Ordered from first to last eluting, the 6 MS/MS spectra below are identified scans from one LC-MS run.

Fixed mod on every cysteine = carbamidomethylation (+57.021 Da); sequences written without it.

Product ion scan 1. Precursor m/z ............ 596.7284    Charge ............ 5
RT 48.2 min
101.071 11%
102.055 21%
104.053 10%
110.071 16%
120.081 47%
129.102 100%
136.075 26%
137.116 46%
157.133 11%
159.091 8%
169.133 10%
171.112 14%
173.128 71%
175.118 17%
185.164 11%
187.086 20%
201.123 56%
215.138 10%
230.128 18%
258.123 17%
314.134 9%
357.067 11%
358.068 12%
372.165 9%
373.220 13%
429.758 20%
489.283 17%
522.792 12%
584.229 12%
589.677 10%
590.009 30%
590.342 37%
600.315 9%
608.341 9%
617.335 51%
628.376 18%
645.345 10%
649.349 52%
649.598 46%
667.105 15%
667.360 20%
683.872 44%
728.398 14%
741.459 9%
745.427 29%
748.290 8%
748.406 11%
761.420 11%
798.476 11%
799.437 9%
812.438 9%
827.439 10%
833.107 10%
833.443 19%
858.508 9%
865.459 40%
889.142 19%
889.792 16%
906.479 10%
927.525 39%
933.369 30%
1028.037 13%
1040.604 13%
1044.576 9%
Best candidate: ISLAPTDVKELSTKEPGRTLEPQELAR at M+1
Match confidence: very likely, 90%
Also possible: n/a
PTMs: none | Calculated mass: 2977.6084 Da | Explained intensity: 26% | Organism: Homo sapiens
Fragment ions:
101.071 11% immonium Q
102.055 21% immonium E
104.053 10% none
110.071 16% none
120.081 47% none
129.102 100% none
136.075 26% none
137.116 46% none
157.133 11% none
159.091 8% none
169.133 10% none
171.112 14% none
173.128 71% a2
175.118 17% y1
185.164 11% none
187.086 20% none
201.123 56% b2
215.138 10% none
230.128 18% none
258.123 17% none
314.134 9% int. PTD
357.067 11% none
358.068 12% none
372.165 9% none
373.220 13% none
429.758 20% none
489.283 17% none
522.792 12% none
584.229 12% none
589.677 10% none
590.009 30% none
590.342 37% none
600.315 9% none
608.341 9% none
617.335 51% none
628.376 18% none
645.345 10% none
649.349 52% none
649.598 46% none
667.105 15% none
667.360 20% none
683.872 44% y12^2
728.398 14% none
741.459 9% none
745.427 29% none
748.290 8% none
748.406 11% none
761.420 11% none
798.476 11% none
799.437 9% y21^3
812.438 9% y14^2
827.439 10% none
833.107 10% y22^3
833.443 19% y22^3 isotope
858.508 9% none
865.459 40% y23^3
889.142 19% y24^3
889.792 16% none
906.479 10% y16^2
927.525 39% none
933.369 30% none
1028.037 13% none
1040.604 13% none
1044.576 9% none

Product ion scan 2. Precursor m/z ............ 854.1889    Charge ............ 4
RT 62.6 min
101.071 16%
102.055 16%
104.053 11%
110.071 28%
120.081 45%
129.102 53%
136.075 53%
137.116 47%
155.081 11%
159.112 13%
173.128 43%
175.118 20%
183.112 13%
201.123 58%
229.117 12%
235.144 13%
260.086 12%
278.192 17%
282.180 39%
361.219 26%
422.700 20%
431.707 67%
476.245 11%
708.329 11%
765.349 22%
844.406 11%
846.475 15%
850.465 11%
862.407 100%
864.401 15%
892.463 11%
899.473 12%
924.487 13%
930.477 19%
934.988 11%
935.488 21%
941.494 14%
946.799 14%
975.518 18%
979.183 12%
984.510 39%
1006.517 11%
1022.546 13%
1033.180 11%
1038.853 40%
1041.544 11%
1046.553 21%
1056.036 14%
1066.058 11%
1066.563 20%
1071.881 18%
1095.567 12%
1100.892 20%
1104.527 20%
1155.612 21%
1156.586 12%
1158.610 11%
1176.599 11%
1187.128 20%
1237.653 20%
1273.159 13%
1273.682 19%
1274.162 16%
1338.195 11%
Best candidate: ISVYYNEATGGKYVPRAILVDLEPGTMDSVR
Match confidence: near certain, 99%
Also possible: n/a
PTMs: none | Calculated mass: 3412.7337 Da | Explained intensity: 61% | Organism: Homo sapiens
Fragment ions:
101.071 16% none
102.055 16% immonium E
104.053 11% immonium M
110.071 28% none
120.081 45% none
129.102 53% none
136.075 53% immonium Y
137.116 47% none
155.081 11% int. PG
159.112 13% none
173.128 43% a2
175.118 20% y1
183.112 13% b2-H2O
201.123 58% b2
229.117 12% int. DL
235.144 13% none
260.086 12% none
278.192 17% none
282.180 39% b3-H2O
361.219 26% y3
422.700 20% y8-H2O^2
431.707 67% y8^2
476.245 11% y4
708.329 11% y6
765.349 22% y7
844.406 11% y8-H2O
846.475 15% none
850.465 11% none
862.407 100% y8
864.401 15% none
892.463 11% none
899.473 12% none
924.487 13% none
930.477 19% none
934.988 11% y17^2
935.488 21% b17^2
941.494 14% none
946.799 14% none
975.518 18% y18-H2O^2
979.183 12% none
984.510 39% y27^3
1006.517 11% none
1022.546 13% none
1033.180 11% none
1038.853 40% y28^3
1041.544 11% none
1046.553 21% none
1056.036 14% none
1066.058 11% y19^2
1066.563 20% y19^2 isotope
1071.881 18% y29^3
1095.567 12% none
1100.892 20% y30^3
1104.527 20% y10
1155.612 21% b21^2
1156.586 12% none
1158.610 11% y21^2
1176.599 11% none
1187.128 20% y22^2
1237.653 20% y23^2
1273.159 13% y24^2
1273.682 19% none
1274.162 16% none
1338.195 11% none

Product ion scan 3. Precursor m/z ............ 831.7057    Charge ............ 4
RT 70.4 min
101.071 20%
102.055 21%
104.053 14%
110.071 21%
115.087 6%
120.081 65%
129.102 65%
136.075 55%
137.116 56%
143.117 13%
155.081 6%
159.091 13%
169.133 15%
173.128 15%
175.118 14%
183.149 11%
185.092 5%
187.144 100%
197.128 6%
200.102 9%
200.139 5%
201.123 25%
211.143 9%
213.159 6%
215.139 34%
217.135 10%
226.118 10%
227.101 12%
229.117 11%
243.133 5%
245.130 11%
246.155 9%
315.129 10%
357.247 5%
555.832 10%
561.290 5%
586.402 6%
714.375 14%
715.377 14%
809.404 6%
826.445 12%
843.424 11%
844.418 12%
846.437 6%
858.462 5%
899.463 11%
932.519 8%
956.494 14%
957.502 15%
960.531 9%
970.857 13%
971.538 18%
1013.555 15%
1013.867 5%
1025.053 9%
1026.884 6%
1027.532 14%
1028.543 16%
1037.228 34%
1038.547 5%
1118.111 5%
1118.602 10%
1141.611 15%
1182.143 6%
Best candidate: TIAQDYGVLKADEGISFRGLFIIDDKGILR
Match confidence: very likely, 90%
Also possible: n/a
PTMs: none | Calculated mass: 3322.7925 Da | Explained intensity: 42% | Organism: Homo sapiens
Fragment ions:
101.071 20% immonium Q
102.055 21% immonium E
104.053 14% none
110.071 21% none
115.087 6% none
120.081 65% immonium F
129.102 65% none
136.075 55% immonium Y
137.116 56% none
143.117 13% none
155.081 6% none
159.091 13% none
169.133 15% none
173.128 15% none
175.118 14% y1
183.149 11% none
185.092 5% none
187.144 100% a2
197.128 6% b2-H2O
200.102 9% none
200.139 5% none
201.123 25% none
211.143 9% none
213.159 6% none
215.139 34% b2
217.135 10% none
226.118 10% none
227.101 12% none
229.117 11% none
243.133 5% none
245.130 11% none
246.155 9% none
315.129 10% int. AQD
357.247 5% none
555.832 10% none
561.290 5% none
586.402 6% y5
714.375 14% none
715.377 14% none
809.404 6% none
826.445 12% none
843.424 11% none
844.418 12% none
846.437 6% none
858.462 5% none
899.463 11% none
932.519 8% y25^3
956.494 14% none
957.502 15% none
960.531 9% none
970.857 13% y26^3
971.538 18% none
1013.555 15% y27^3
1013.867 5% none
1025.053 9% none
1026.884 6% none
1027.532 14% none
1028.543 16% none
1037.228 34% y28^3
1038.547 5% none
1118.111 5% y20^2
1118.602 10% none
1141.611 15% b21^2
1182.143 6% y21^2

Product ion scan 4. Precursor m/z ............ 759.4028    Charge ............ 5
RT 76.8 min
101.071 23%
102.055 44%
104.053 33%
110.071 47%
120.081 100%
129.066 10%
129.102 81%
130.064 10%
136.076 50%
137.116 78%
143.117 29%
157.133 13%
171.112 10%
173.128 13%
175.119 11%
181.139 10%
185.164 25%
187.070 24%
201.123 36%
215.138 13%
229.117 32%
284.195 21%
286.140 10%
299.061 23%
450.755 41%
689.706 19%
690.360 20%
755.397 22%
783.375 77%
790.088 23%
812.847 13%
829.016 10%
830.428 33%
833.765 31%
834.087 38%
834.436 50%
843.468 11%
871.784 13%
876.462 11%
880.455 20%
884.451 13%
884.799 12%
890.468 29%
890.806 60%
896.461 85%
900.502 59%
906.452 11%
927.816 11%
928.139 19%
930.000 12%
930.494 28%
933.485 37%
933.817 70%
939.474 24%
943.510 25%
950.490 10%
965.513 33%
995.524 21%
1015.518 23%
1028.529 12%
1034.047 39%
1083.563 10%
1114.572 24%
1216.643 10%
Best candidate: VIHDNFGIVEGLMTTVHAITATQ[Deamidated]KTVDGPSGKLWR
Match confidence: very likely, 85%
Also possible: VIHDNFGIVEGLMTTVHAITATQKTVDGPSGKLWR at M+1 - long shot, 5%
A deamidated peptide is hard to tell from a heavier isotope of the unmodified one.
PTMs: deamidation on Q23 | Calculated mass: 3791.9669 Da | Explained intensity: 59% | Organism: Homo sapiens
Fragment ions under the best match:
101.071 23% none
102.055 44% immonium E
104.053 33% immonium M
110.071 47% immonium H
120.081 100% immonium F
129.066 10% none
129.102 81% none
130.064 10% none
136.076 50% none
137.116 78% none
143.117 29% int. GI-CO
157.133 13% none
171.112 10% int. GI
173.128 13% int. TV-CO
175.119 11% y1
181.139 10% none
185.164 25% a2
187.070 24% int. EG
201.123 36% int. TV
215.138 13% int. IT
229.117 32% int. VE
284.195 21% none
286.140 10% int. VEG
299.061 23% none
450.755 41% y8^2
689.706 19% y19^3
690.360 20% none
755.397 22% none
783.375 77% b7
790.088 23% y22^3
812.847 13% none
829.016 10% none
830.428 33% none
833.765 31% y23^3
834.087 38% none
834.436 50% none
843.468 11% y7
871.784 13% none
876.462 11% none
880.455 20% none
884.451 13% none
884.799 12% none
890.468 29% y25^3
890.806 60% y25^3 isotope
896.461 85% b8
900.502 59% y8
906.452 11% none
927.816 11% none
928.139 19% none
930.000 12% y17^2
930.494 28% none
933.485 37% y26^3
933.817 70% y26^3 isotope
939.474 24% none
943.510 25% none
950.490 10% none
965.513 33% y18^2
995.524 21% b9
1015.518 23% y9
1028.529 12% none
1034.047 39% y19^2
1083.563 10% none
1114.572 24% none
1216.643 10% none

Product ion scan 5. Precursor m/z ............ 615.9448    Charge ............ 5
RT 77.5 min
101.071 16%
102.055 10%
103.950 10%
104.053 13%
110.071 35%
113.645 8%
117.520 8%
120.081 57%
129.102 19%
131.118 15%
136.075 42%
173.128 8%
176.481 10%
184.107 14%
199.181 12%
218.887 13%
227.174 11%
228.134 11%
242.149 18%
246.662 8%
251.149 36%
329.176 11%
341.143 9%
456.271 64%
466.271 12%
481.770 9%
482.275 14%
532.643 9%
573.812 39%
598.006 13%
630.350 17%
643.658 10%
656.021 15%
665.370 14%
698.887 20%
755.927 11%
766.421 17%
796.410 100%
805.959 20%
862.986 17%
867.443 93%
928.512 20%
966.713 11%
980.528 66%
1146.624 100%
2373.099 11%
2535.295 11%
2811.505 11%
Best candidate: RWLPAGDALLQMITIHLPSPVTAQKYR
Match confidence: very likely, 90%
Also possible: n/a
PTMs: none | Calculated mass: 3074.6852 Da | Explained intensity: 68% | Organism: Homo sapiens
Fragment ions:
101.071 16% immonium Q
102.055 10% none
103.950 10% none
104.053 13% immonium M
110.071 35% immonium H
113.645 8% none
117.520 8% none
120.081 57% none
129.102 19% none
131.118 15% none
136.075 42% immonium Y
173.128 8% none
176.481 10% none
184.107 14% none
199.181 12% int. LL-CO
218.887 13% none
227.174 11% int. LL
228.134 11% none
242.149 18% int. LQ
246.662 8% none
251.149 36% int. IH
329.176 11% none
341.143 9% int. PAGD
456.271 64% b3
466.271 12% y3
481.770 9% y8^2
482.275 14% none
532.643 9% none
573.812 39% y10^2
598.006 13% none
630.350 17% y11^2
643.658 10% none
656.021 15% none
665.370 14% y5
698.887 20% y12^2
755.927 11% none
766.421 17% y6
796.410 100% b7
805.959 20% y14^2
862.986 17% none
867.443 93% b8
928.512 20% none
966.713 11% none
980.528 66% b9
1146.624 100% y10
2373.099 11% none
2535.295 11% none
2811.505 11% none

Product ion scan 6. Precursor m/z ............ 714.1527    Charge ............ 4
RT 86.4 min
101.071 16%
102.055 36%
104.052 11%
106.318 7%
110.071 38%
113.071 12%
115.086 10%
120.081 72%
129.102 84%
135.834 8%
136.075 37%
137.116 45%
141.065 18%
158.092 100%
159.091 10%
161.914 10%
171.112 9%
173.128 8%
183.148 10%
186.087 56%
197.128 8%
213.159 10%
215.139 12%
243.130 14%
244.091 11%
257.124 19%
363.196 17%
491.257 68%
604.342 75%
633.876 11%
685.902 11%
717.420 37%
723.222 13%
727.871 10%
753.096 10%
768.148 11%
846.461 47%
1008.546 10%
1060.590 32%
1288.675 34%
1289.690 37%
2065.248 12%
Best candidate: NAAGALDLLKELKNIPMTLELLQSTR at M+1
Match confidence: very likely, 85%
Also possible: n/a
PTMs: none | Calculated mass: 2851.5841 Da | Explained intensity: 56% | Organism: Homo sapiens
Fragment ions:
101.071 16% immonium Q
102.055 36% immonium E
104.052 11% immonium M
106.318 7% none
110.071 38% none
113.071 12% none
115.086 10% none
120.081 72% none
129.102 84% none
135.834 8% none
136.075 37% none
137.116 45% none
141.065 18% none
158.092 100% a2
159.091 10% none
161.914 10% none
171.112 9% none
173.128 8% none
183.148 10% none
186.087 56% b2
197.128 8% int. TL-H2O
213.159 10% none
215.139 12% int. TL
243.130 14% int. EL
244.091 11% none
257.124 19% b3
363.196 17% y3
491.257 68% y4
604.342 75% y5
633.876 11% none
685.902 11% none
717.420 37% y6
723.222 13% none
727.871 10% none
753.096 10% none
768.148 11% none
846.461 47% y7
1008.546 10% none
1060.590 32% y9
1288.675 34% y11
1289.690 37% y11 isotope
2065.248 12% none

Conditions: The sample originates from Homo sapiens. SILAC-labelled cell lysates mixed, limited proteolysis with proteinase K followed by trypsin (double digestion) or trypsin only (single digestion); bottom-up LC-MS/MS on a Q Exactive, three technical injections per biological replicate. Conditions of this sample: material: cell lysate; method: SILAC, Q Exactive; silac pair: MCF-10A vs MCF-7. Proteins were digested with trypsin. Fragment ions were generated by HCD.